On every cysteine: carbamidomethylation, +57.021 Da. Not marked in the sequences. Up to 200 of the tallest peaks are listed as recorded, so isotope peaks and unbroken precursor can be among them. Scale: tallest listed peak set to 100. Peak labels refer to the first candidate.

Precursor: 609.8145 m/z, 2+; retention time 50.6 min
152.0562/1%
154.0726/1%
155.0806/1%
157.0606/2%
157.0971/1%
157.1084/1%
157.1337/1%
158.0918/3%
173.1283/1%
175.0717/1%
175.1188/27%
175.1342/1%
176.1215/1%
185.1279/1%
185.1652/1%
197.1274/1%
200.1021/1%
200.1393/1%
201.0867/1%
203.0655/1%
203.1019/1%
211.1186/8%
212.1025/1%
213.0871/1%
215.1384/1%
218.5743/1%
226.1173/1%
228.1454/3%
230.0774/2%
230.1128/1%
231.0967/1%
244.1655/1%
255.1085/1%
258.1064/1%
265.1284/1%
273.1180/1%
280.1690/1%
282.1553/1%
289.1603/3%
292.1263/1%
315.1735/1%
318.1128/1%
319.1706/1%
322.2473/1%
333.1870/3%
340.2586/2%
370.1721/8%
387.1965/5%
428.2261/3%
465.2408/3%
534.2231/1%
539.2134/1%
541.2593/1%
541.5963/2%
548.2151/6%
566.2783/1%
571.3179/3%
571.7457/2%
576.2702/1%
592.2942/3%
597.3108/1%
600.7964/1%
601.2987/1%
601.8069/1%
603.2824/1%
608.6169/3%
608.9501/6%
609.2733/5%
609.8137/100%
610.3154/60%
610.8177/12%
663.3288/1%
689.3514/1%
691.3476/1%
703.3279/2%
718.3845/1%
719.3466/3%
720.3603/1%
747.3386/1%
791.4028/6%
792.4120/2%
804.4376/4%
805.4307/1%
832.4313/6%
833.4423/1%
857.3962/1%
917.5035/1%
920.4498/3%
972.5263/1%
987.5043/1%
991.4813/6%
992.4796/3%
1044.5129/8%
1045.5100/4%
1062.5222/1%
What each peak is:
y1 +R 175.1188
y3 +PD 387.1965
y5 +AL 571.3179
y7 +GY 791.4028
y8 +E 920.4498
y9 +A 991.4813
b2 +AR 228.1454
b4 +AE 428.2261
b7 +GYA 719.3466
b8 +L 832.4313
b9²⁺ +P 465.2408
b10 +D 1044.5129
y1-H2O 157.1084
y1-NH3 158.0918
y2-NH3 273.1180
y3-NH3 370.1721
b2-NH3 211.1186
b3-NH3 282.1553
a7 691.3476
a8 804.4376
p-NH3²⁺ 601.2987
p²⁺ 609.8137
int. AL-CO 157.1337
int. AL 185.1279
int. AE 201.0867
int. PD 213.0871
int. AEG 258.1064
int. GYA 292.1263
y1+i 176.1215
p²⁺+i 610.3154
p²⁺+2i 610.8177
y7+i 792.4120
b8+i 833.4423
y9+i 992.4796
b10+i 1045.5100
Peptide matches:
1. ARAEGYALPDR (99%)
Modifications: none
Mass error: -0.7 ppm
Intensity explained: 77%
Bond coverage: 8 of 10
Source protein: PAN domain protein (SPO0133, Q5LWT4)
Organism: Ruegeria pomeroyi
Precursor neutral mass: 1217.614 Da

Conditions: The study covers Alteromonas macleodii and Ruegeria pomeroyi DSS-3. Conditions of this sample: strain: DSS-3; material: cells; medium: acetate. The protease used was trypsin. The mass spectrometer used for acquisition was Orbitrap Fusion.